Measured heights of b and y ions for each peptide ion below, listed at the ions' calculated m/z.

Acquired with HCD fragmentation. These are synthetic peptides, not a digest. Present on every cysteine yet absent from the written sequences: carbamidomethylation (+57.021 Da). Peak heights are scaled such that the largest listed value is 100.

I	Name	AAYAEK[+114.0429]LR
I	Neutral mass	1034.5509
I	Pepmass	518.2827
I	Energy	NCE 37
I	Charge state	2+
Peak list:
143.081;12.00 [b(2)] 175.119;14.00 [y(1)] 288.203;12.00 [y(2)] 306.145;13.00 [b(3)] 365.714;2.00 [y(5)++] 377.182;1.00 [b(4)] 447.246;4.00 [y(6)++] 530.341;26.00 [y(3)]
659.383;58.98 [y(4)] 730.421;100.00 [y(5)] 893.484;36.01 [y(6)] 964.521;4.00 [y(7)]

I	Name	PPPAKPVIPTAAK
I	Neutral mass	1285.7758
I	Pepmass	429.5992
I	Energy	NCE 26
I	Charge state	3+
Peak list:
147.113;9.00 [y(1)] 195.113;9.00 [b(2)] 218.150;6.00 [y(2)] 244.147;18.99 [y(5)++] 246.152;3.00 [b(5)++] 289.187;6.00 [y(3)] 294.679;6.00 [b(6)++] 300.689;1.00 [y(6)++]
344.213;16.00 [b(7)++] 363.203;8.00 [b(4)] 390.235;6.00 [y(4)] 398.750;18.99 [y(8)++] 400.755;17.00 [b(8)++] 462.797;5.00 [y(9)++] 487.287;100.00 [y(5)] 491.298;21.00 [b(5)]
535.324;4.00 [b(11)++] 546.842;32.01 [y(11)++] 570.842;1.00 [b(12)++] 595.369;77.00 [y(12)++] 600.372;23.00 [y(6)] 687.419;5.00 [b(7)] 699.440;7.00 [y(7)] 796.493;28.00 [y(8)]
800.503;4.00 [b(8)] 924.588;2.00 [y(9)] 995.625;2.00 [y(10)]

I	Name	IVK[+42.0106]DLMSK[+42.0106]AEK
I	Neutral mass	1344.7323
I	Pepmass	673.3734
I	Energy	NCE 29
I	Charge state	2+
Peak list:
147.113;18.01 [y(1)] 213.160;32.01 [b(2)] 276.155;5.00 [y(2)] 383.265;39.99 [b(3)] 498.292;28.00 [b(4)] 517.298;18.99 [y(4)] 567.297;66.02 [y(9)++] 604.330;50.00 [y(5)]
611.376;5.00 [b(5)] 616.831;29.00 [y(10)++] 735.371;77.00 [y(6)] 742.417;6.00 [b(6)] 848.455;56.01 [y(7)] 963.482;100.00 [y(8)] 1133.587;83.01 [y(9)] 1232.656;8.00 [y(10)]

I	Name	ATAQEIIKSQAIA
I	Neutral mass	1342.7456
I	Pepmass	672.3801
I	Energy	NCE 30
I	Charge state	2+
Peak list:
173.092;74.71 [b(2)] 203.139;96.68 [y(2)] 244.129;6.59 [b(3)] 274.176;10.99 [y(3)] 372.188;48.34 [b(4)] 402.235;5.49 [y(4)] 428.250;7.69 [b(8)++] 471.766;13.18 [b(9)++]
489.267;6.59 [y(5)] 501.230;81.30 [b(5)] 535.796;35.16 [b(10)++] 550.819;4.39 [y(10)++] 571.314;48.34 [b(11)++] 614.314;90.09 [b(6)] 617.362;81.30 [y(6)] 727.398;49.44 [b(7)]
730.446;73.63 [y(7)] 843.530;49.44 [y(8)] 942.525;14.28 [b(9)] 972.572;42.85 [y(9)] 1070.584;20.87 [b(10)] 1100.631;8.79 [y(10)] 1141.621;100.00 [b(11)] 1171.668;9.89 [y(11)]

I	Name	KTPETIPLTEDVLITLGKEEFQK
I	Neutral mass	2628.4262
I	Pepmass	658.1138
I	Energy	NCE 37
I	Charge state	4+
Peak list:
147.113;29.00 [y(1)] 230.150;10.00 [b(2)] 275.171;10.00 [y(2)] 335.692;3.00 [b(6)++] 384.219;4.00 [b(7)++] 422.240;18.99 [y(3)] 433.224;8.00 [y(7)++] 456.245;13.00 [b(4)]
489.766;6.00 [y(8)++] 551.282;18.01 [y(4)] 557.293;58.01 [b(5)] 596.832;15.00 [y(10)++] 653.374;50.00 [y(11)++] 654.026;5.00 [y(17)+++] 670.377;89.99 [b(6)] 680.325;26.00 [y(5)]
702.909;7.00 [y(12)++] 760.422;18.01 [y(13)++] 767.430;6.00 [b(7)] 768.418;28.00 [y(20)+++] 808.420;20.00 [y(6)] 824.943;12.00 [y(14)++] 865.441;91.02 [y(7)] 875.467;34.01 [y(15)++]
880.514;13.00 [b(8)] 932.009;7.00 [y(16)++] 978.525;43.99 [y(8)] 980.536;14.00 [y(17)++] 981.562;14.00 [b(9)] 1079.573;100.00 [y(9)] 1104.604;7.00 [b(20)++] 1192.657;54.00 [y(10)]
1305.741;32.01 [y(11)] 1404.810;8.00 [y(12)] 1519.837;5.00 [y(13)]

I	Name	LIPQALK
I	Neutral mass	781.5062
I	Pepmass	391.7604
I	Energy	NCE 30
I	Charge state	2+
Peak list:
147.113;8.00 [y(1)] 227.175;12.00 [b(2)] 260.197;6.00 [y(2)] 278.676;33.01 [y(5)++] 331.234;15.00 [y(3)] 459.293;7.00 [y(4)] 556.345;100.00 [y(5)] 669.429;2.00 [y(6)]

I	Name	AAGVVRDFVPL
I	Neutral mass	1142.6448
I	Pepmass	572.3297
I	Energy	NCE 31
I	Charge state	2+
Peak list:
143.081;2.00 [b(2)] 200.103;2.00 [b(3)] 229.155;100.00 [y(2)] 669.368;1.00 [b(7)] 816.436;9.00 [b(8)] 845.488;4.00 [y(7)] 915.505;66.02 [b(9)] 1001.578;3.00 [y(9)]

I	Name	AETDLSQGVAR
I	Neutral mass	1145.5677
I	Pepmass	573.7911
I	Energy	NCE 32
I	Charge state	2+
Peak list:
175.119;7.00 [y(1)] 201.087;48.00 [b(2)] 246.156;12.00 [y(2)] 302.135;6.00 [b(3)] 365.714;3.00 [y(7)++] 402.246;26.00 [y(4)] 417.162;6.00 [b(4)] 473.751;3.00 [y(9)++]
530.305;28.00 [y(5)] 617.337;100.00 [y(6)] 730.421;42.99 [y(7)] 845.448;43.99 [y(8)] 946.495;70.02 [y(9)]

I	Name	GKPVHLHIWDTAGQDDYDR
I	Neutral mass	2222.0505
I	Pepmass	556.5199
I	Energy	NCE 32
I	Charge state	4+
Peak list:
175.119;31.01 [y(1)] 186.124;23.00 [b(2)] 227.108;1.00 [y(3)++] 284.622;2.00 [y(4)++] 290.146;22.00 [y(2)] 342.135;2.00 [y(5)++] 356.875;2.00 [b(9)+++] 382.245;2.00 [b(4)]
385.227;3.00 [b(7)++] 395.217;5.00 [b(10)+++] 406.164;2.00 [y(6)++] 428.900;3.00 [b(11)+++] 434.675;2.00 [y(7)++] 441.769;6.00 [b(8)++] 453.209;52.00 [y(3)] 519.304;4.00 [b(5)]
534.809;9.00 [b(9)++] 568.236;52.00 [y(4)] 592.322;26.00 [b(10)++] 632.388;4.00 [b(6)] 642.846;41.99 [b(11)++] 647.634;1.00 [y(16)+++] 678.365;25.00 [b(12)++] 683.263;100.00 [y(5)]
706.875;15.00 [b(13)++] 769.447;7.00 [b(7)] 770.905;3.00 [b(14)++] 811.322;9.00 [y(6)] 868.343;20.00 [y(7)] 882.531;7.00 [b(8)] 939.380;3.00 [y(8)] 1068.610;2.00 [b(9)]
1183.637;2.00 [b(10)]

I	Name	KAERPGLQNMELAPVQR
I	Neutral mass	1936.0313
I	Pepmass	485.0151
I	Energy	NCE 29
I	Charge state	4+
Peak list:
175.119;20.00 [y(1)] 200.139;2.00 [b(2)] 250.153;45.00 [y(4)++] 285.672;5.00 [y(5)++] 303.178;9.00 [y(2)] 329.182;1.00 [b(3)] 402.246;12.00 [y(3)] 440.754;6.00 [b(8)++]
497.775;46.00 [b(9)++] 499.299;100.00 [y(4)] 563.295;33.01 [b(10)++] 570.336;20.00 [y(5)] 603.653;6.00 [y(16)+++] 627.817;79.98 [b(11)++] 639.357;4.00 [b(6)] 683.420;14.00 [y(6)]
684.359;27.00 [b(12)++] 719.877;6.00 [b(13)++] 812.462;3.00 [y(7)]

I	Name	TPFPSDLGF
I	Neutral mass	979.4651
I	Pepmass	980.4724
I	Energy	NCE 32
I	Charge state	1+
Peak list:
166.086;4.00 [y(1)] 199.108;33.01 [b(2)] 223.108;9.00 [y(2)] 336.192;4.00 [y(3)] 346.176;38.99 [b(3)] 443.229;9.00 [b(4)] 451.219;4.00 [y(4)] 530.261;6.00 [b(5)]
538.251;3.00 [y(5)] 635.304;100.00 [y(6)] 645.288;24.00 [b(6)] 758.372;7.00 [b(7)] 782.372;18.99 [y(7)] 815.393;4.00 [b(8)] 879.425;8.00 [y(8)]

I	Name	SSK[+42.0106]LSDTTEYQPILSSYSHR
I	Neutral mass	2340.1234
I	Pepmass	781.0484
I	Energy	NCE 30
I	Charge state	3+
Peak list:
175.071;2.00 [b(2)] 175.119;5.00 [y(1)] 312.178;2.00 [y(2)] 345.177;36.01 [b(3)] 399.210;5.00 [y(3)] 425.214;2.00 [y(7)++] 458.261;8.00 [b(4)] 530.283;17.00 [y(9)++]
545.293;1.00 [b(5)] 562.273;5.00 [y(4)] 649.305;10.00 [y(5)] 675.844;1.00 [y(11)++] 736.337;30.00 [y(6)] 761.368;3.00 [b(7)] 790.889;3.00 [y(13)++] 841.413;4.00 [y(14)++]
849.421;31.01 [y(7)] 898.926;3.00 [y(15)++] 942.442;17.00 [y(16)++] 962.505;7.00 [y(8)] 991.458;5.00 [b(9)] 998.984;8.00 [y(17)++] 1059.558;100.00 [y(9)] 1187.617;12.00 [y(10)]
1350.680;8.00 [y(11)] 1479.723;2.00 [y(12)]

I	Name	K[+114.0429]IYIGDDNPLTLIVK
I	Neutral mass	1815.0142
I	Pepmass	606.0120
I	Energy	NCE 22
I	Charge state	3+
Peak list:
147.113;11.00 [y(1)] 246.181;9.00 [y(2)] 345.203;1.00 [b(5)++] 356.229;15.00 [b(2)] 359.265;8.00 [y(3)] 392.271;100.00 [y(7)++] 402.716;4.00 [b(6)++] 449.292;12.00 [y(8)++]
460.230;10.00 [b(7)++] 472.349;9.00 [y(4)] 506.806;4.00 [y(9)++] 517.251;27.00 [b(8)++] 519.293;11.00 [b(3)] 565.777;10.00 [b(9)++] 573.397;33.01 [y(5)] 592.830;5.00 [y(11)++]
622.320;4.00 [b(10)++] 632.377;18.99 [b(4)] 649.372;4.00 [y(12)++] 672.843;4.00 [b(11)++] 686.481;23.00 [y(6)] 689.398;5.00 [b(5)] 729.385;2.00 [b(12)++] 730.903;7.00 [y(13)++]
783.534;87.01 [y(7)] 785.927;3.00 [b(13)++] 804.425;12.00 [b(6)] 835.462;2.00 [b(14)++] 897.577;4.00 [y(8)] 919.452;25.00 [b(7)] 1012.604;1.00 [y(9)] 1033.495;38.99 [b(8)]
1184.652;2.00 [y(11)]